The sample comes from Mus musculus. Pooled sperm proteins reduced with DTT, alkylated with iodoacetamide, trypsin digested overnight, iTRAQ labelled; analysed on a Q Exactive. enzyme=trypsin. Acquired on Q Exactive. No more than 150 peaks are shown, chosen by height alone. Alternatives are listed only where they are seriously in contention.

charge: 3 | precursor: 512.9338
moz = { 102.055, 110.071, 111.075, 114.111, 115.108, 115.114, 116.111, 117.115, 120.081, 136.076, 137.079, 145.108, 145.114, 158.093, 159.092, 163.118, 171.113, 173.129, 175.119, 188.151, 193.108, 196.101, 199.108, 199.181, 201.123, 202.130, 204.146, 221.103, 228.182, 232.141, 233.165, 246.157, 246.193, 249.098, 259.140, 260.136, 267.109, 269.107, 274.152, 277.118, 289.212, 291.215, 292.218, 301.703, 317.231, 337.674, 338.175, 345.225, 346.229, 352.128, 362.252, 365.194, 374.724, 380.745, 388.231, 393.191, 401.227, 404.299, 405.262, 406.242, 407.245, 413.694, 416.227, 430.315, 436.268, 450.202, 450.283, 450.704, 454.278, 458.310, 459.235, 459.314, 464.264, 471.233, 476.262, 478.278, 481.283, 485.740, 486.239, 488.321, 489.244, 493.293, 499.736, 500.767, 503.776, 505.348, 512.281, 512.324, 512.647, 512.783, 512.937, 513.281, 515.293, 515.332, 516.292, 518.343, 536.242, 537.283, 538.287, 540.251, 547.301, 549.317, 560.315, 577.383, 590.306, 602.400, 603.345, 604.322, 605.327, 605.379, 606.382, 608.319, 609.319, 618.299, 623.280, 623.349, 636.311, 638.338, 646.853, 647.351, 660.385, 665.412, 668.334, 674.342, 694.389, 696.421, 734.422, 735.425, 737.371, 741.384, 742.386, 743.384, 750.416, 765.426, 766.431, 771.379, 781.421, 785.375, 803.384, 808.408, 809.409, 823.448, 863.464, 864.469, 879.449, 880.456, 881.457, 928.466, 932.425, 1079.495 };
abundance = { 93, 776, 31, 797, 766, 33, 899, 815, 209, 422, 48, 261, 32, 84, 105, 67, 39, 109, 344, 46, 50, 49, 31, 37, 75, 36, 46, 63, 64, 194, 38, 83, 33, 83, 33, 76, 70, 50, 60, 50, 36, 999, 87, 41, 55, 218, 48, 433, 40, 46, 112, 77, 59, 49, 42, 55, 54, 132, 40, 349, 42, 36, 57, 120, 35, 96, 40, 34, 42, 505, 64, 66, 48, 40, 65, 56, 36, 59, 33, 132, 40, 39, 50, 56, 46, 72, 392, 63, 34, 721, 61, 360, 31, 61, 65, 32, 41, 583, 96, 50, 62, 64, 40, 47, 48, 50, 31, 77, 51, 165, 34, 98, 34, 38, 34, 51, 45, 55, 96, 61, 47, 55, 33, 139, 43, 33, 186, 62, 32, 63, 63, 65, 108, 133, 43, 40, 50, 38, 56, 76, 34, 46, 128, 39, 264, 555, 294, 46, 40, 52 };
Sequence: [+144.1021]-SIIFEEHMDK[+144.1021], 90%
PTMs: an iTRAQ 4-plex tag on the N-terminus and an iTRAQ 4-plex tag on K10; Molecular formula: C63[13C]6H109N15[15N]2O20S; Theoretical neutral mass: 1535.7897 Da; Share of listed intensity explained: 54%; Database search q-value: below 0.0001; Neutral mass: 1535.780 Da
Labelled peaks:
mz,ion
291.215,y1
406.242,y2
537.283,y3
674.342,y4
337.674,y4++
803.384,y5
932.425,y6
1079.495,y7
540.251,y7++
232.141,b1
345.225,b2
458.310,b3
605.379,b4
734.422,b5
863.464,b6
500.767,b7++
388.231,y2-H2O
785.375,y5-H2O
393.191,y5-H2O++
204.146,a1
317.231,a2
430.315,a3
577.383,a4
512.937,precursor+++
249.098,int. EH-H2O
267.109,int. EH
269.107,int. HM
277.118,int. FE
102.055,immonium E
110.071,immonium H
120.081,immonium F
145.108,tag ion
114.111,reporter
115.108,reporter
115.114,reporter
116.111,reporter
117.115,reporter
111.075,immonium H 13C
292.218,y1 13C
338.175,y4++ 13C
346.229,b2 13C
407.245,y2 13C
459.314,b3 13C
538.287,y3 13C
606.382,b4 13C
735.425,b5 13C
864.469,b6 13C